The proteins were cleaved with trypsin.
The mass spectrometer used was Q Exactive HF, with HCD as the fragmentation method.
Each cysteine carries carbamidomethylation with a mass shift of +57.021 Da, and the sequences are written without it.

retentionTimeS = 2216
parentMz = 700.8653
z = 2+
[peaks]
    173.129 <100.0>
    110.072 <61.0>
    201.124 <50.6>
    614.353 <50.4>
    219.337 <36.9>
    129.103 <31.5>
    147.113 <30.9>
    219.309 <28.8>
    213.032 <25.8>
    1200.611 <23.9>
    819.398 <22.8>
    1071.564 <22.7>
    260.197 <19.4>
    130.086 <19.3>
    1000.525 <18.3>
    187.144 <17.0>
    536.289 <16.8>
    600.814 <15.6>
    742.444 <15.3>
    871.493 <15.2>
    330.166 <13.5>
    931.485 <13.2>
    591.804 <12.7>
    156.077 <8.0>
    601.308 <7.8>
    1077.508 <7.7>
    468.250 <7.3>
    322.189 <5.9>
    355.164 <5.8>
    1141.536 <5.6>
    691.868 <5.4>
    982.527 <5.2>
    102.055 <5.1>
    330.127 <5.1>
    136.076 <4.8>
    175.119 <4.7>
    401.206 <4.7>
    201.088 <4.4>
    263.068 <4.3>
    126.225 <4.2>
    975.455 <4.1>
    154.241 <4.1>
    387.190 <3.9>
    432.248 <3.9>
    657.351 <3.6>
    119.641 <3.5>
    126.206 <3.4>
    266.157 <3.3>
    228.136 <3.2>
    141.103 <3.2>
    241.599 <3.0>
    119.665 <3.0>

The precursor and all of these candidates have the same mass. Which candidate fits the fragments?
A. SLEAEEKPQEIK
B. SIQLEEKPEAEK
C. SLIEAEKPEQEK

Answer: A (SLEAEEKPQEIK).

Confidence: near certain, 99%
Fragment matches: 102.055 (Imm-E), 129.103 (y1-H2O), 130.086 (y1-NH3), 147.113 (y1), 173.129 (a2), 201.088 (internal EA), 201.124 (b2), 260.197 (y2), 330.127 (internal EAE), 330.166 (b3), 355.164 (internal PQE), 387.190 (internal EEK), 401.206 (b4), 536.289 (y9^2+), 591.804 (y10-H2O^2+), 600.814 (y10^2+), 614.353 (y5), 657.351 (y11^2+), 691.868 (parent-H2O^2+), 742.444 (y6), 871.493 (y7), 982.527 (y8-H2O), 1000.525 (y8), 1071.564 (y9), 1141.536 (b10), 1200.611 (y10)